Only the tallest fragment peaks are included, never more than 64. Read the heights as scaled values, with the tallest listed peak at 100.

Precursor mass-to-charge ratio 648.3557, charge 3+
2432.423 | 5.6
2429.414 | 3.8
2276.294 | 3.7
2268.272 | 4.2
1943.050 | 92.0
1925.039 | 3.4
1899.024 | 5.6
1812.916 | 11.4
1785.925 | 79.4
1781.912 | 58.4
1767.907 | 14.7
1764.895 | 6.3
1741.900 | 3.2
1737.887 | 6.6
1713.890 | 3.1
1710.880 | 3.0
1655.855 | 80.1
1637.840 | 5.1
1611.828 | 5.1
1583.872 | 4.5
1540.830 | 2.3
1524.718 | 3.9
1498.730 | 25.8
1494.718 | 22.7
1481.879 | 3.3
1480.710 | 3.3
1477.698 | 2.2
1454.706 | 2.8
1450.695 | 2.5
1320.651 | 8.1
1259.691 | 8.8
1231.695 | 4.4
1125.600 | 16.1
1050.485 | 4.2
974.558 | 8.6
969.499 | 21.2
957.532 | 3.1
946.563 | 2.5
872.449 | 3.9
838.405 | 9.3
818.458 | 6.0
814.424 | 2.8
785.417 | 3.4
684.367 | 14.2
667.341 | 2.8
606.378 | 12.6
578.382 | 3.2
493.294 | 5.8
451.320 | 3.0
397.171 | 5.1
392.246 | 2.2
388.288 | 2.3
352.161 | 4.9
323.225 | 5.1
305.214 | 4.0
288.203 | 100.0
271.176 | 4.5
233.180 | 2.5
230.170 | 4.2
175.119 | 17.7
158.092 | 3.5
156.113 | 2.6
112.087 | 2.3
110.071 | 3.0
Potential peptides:
1) [TMTpro]-STLPDRPSTPPSDLR (secure)
Monoisotopic mass: 1942.0444 Da
Bond coverage: 11 of 14
Measured neutral mass: 1942.045 Da
Peak labels: y2 = 288.203; p = 1943.050; b13 = 1655.855; y9 = 969.499; y1 = 175.119; y10 = 1125.600; y6 = 684.367; b3 = 606.378; b9 = 1259.691; b6 = 974.558; y12-NH3 = 1320.651; b5 = 818.458; b2 = 493.294; b13-H2O = 1637.840; int(PPSD) = 397.171; y2-NH3 = 271.176; a9 = 1231.695; whole tag = 305.214; y8 = 872.449; y1-NH3 = 158.092; y7 = 785.417; a3 = 578.382; b6-NH3 = 957.532; y6-NH3 = 667.341; a6 = 946.563; imm(R-NH3) = 112.087; b12 = 1540.830; b1 = 392.246

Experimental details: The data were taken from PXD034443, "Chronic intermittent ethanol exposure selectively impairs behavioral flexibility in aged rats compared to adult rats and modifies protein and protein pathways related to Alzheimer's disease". Sampled organism(s): Rattus norvegicus. The sample: material: hippocampus; time: aged (70 weeks old at start); tmt mix: ethanol gavage and water gavage rats; fraction: 18. Proteins were subjected to digestion with trypsin. MS instrument: Q Exactive HF.